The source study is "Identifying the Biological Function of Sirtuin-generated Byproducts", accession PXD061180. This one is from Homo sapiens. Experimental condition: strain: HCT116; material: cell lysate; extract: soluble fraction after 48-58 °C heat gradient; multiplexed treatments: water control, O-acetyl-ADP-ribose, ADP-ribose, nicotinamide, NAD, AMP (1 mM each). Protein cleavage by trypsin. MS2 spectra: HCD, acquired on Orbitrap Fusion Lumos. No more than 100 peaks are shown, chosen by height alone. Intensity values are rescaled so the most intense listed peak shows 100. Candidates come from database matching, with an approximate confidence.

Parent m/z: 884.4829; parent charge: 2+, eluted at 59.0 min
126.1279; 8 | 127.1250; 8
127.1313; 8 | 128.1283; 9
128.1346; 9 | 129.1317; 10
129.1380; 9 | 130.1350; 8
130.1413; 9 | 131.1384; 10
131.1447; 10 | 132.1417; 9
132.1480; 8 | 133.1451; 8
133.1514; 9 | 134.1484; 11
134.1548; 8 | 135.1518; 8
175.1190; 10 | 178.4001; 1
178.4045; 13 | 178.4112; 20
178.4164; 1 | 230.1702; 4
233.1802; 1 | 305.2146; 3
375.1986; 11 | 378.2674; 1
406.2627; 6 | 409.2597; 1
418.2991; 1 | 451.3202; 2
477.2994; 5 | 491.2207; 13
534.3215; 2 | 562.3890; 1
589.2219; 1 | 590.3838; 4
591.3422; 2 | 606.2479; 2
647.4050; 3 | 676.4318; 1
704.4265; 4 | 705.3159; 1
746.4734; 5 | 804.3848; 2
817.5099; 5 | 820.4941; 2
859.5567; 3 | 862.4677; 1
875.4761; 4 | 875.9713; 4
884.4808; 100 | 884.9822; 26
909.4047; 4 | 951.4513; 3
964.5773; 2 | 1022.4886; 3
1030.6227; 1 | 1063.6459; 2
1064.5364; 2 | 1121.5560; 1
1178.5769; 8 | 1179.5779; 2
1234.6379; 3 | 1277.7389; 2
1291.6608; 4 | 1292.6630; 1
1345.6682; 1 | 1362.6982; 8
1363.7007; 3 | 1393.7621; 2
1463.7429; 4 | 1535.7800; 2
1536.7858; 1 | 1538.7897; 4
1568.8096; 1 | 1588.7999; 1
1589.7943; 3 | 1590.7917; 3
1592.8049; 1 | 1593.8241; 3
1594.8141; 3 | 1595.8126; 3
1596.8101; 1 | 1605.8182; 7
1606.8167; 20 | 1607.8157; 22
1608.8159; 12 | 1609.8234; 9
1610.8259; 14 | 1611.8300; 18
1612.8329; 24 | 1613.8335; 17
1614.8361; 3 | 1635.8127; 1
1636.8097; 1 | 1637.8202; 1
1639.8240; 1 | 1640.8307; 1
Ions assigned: y1 +R at 175.1190, y3 +AE at 375.1986, y8 at 909.4047, y9 +I at 1022.4886, y10 +V at 1121.5560, y11 +G at 1178.5769, y12 +I at 1291.6608, y13 +A at 1362.6982, b1 +(+304.21)-T at 406.2627, b2 +A at 477.2994, b3 +I at 590.3838, b4 +G at 647.4050, b5 +V at 746.4734, b6 +I at 859.5567, b8 +GN at 1030.6227, b11 +FTD at 1393.7621, y13-NH3 at 1345.6682, a1 at 378.2674, a3 at 562.3890, precursor-H2O++ at 875.4761, precursor++ at 884.4808, whole tag at 305.2146, tag reporter at 126.1279, tag reporter at 127.1250, tag reporter at 127.1313, tag reporter at 128.1283, tag reporter at 128.1346, tag reporter at 129.1317, tag reporter at 129.1380, tag reporter at 130.1350, tag reporter at 130.1413, tag reporter at 131.1384, tag reporter at 131.1447, tag reporter at 132.1417, tag reporter at 132.1480, tag reporter at 133.1451, tag reporter at 133.1514, tag reporter at 134.1484, tag reporter at 134.1548, tag reporter at 135.1518, precursor-H2O++ iso1 at 875.9713, precursor++ iso1 at 884.9822, y11 iso1 at 1179.5779, y12 iso1 at 1292.6630, y13 iso1 at 1363.7007
Peptide: (+304.21)-TAIGVIGNFTDAER
Reliability: very strong, 99%
Alternatives: none found
PTMs: a TMTpro tag on the N-terminus
Elemental formula: C71[13C]7H127N19[15N]2O25
Theoretical neutral mass: 1766.9488 Da
Mass error: +1.4 ppm
Bond coverage: 9 of 13
Taxon: Homo sapiens
Precursor neutral mass: 1766.951 Da
Peptide ends: one end was not made by the enzyme
Stretches of unproven order: G7-N8, F9-D11, A12-E13